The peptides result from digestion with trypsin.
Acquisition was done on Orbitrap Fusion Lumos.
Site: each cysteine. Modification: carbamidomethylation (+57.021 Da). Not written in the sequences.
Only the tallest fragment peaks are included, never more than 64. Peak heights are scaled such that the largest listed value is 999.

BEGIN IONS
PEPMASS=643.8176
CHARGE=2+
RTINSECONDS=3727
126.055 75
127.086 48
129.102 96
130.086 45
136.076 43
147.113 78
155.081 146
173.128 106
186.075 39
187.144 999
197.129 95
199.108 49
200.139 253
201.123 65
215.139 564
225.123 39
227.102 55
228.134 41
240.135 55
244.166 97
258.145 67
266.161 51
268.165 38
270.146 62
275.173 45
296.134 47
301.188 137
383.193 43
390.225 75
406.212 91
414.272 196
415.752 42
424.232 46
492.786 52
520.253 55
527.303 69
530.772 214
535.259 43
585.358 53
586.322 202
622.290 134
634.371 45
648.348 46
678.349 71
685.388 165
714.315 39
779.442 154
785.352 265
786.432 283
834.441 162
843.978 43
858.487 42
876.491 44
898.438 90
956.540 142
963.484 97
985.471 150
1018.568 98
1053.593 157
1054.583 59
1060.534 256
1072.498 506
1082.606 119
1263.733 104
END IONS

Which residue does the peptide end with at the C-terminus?
The residue is lysine (K).

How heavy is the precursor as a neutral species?
First m/z − 1.00728, then × 2: 1285.621 Da.

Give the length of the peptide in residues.
It contains 11 residues.

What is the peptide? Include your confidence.
TLSSLYSEMQK
How sure: high

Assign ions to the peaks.
y1 +K (147.113), y2 +Q (275.173), y3 +M (406.212), y4 +E (535.259), y5 +S (622.290), y6 +Y (785.352), y7 +L (898.438), y8 +S (985.471), y9 +S (1072.498), b2 +TL (215.139), y1-H2O (129.102), y1-NH3 (130.086), y2-NH3 (258.145), b2-H2O (197.129), a2 (187.144), int LS-CO (173.128), int LS (201.123), imm. Y (136.076)
Likely also present: EIGTHKPLPGITVGDIGPK [z=3] - y2 (244.166), y3 (301.188), y4 (414.272), y6 (586.322), y7 (685.388), b8 (876.491), y10 (956.540), y11 (1053.593), y13 (1263.733)